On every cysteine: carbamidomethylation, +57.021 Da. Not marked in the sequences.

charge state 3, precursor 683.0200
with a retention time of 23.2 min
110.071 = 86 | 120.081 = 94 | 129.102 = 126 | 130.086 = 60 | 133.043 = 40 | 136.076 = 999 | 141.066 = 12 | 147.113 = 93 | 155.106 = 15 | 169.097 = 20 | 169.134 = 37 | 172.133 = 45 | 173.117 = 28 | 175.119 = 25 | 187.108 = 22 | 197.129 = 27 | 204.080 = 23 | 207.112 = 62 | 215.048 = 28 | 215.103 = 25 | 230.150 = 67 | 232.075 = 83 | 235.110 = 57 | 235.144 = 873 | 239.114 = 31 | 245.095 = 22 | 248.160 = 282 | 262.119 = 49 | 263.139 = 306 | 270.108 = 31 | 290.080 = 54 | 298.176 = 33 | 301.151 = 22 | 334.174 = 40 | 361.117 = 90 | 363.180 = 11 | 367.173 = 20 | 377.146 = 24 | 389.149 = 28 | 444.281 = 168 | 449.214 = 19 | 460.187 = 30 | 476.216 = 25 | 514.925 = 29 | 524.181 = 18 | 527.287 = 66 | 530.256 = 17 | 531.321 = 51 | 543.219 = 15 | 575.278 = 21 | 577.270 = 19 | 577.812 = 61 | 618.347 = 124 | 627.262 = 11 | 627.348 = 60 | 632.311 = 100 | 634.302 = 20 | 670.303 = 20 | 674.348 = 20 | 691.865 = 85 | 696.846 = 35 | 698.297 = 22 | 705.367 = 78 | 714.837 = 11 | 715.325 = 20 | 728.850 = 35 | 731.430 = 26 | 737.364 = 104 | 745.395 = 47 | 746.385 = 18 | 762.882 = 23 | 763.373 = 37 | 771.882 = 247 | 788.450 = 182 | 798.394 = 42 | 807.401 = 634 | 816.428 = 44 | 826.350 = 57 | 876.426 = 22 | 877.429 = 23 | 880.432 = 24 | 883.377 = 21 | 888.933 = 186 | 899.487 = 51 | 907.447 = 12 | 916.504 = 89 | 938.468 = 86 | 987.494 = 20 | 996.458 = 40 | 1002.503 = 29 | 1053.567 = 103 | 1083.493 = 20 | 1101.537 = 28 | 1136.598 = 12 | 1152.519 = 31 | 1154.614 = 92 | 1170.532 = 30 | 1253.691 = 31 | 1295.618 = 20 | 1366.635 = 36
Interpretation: (+43.01)-KVYACEVTHQGLSSPVTK (prob. 55%); alternatively K(+43.01)VYACEVTHQGLSSPVTK (prob. 35%)
Same sequence; the site is what is uncertain.
Precursor neutral mass: 2046.038 Da
Fragment ions under the best match: {"imm Y": 136.076, "internal VY-CO": 235.144, "y15 2+": 807.401, "internal VY": 263.139, "y2": 248.160, "y14 2+": 771.882, "y16 2+": 888.933, "y8": 788.450, "y4": 444.281, "y1-H2O": 129.102, "y6": 618.347, "y10": 1053.567, "y1": 147.113, "y11": 1154.614, "internal ACE": 361.117, "y9": 916.504, "y17 2+": 938.468, "imm H": 110.071, "y13 2+": 691.865, "internal AC": 232.075, "y2-H2O": 230.150, "y10 2+": 527.287, "internal YA-CO": 207.112, "y11 2+": 577.812, "y1-NH3": 130.086, "y12 2+": 627.348, "internal YA": 235.110, "internal CE": 290.080, "y9-NH3": 899.487, "y15-H2O 2+": 798.394, "internal VYA": 334.174, "imm C(cam)": 133.043, "internal PV-CO": 169.134, "y14-NH3 2+": 763.373, "internal PVT": 298.176, "internal TH": 239.114, "y12": 1253.691, "internal ACEV": 460.187, "internal CEV": 389.149, "internal PV": 197.129, "y7": 731.430, "internal AC-CO": 204.080, "y14-H2O 2+": 762.882, "internal THQ": 367.173, "internal YACE": 524.181, "y11-H2O": 1136.598}

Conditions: Source organism: Homo sapiens. Fragmentation used: HCD.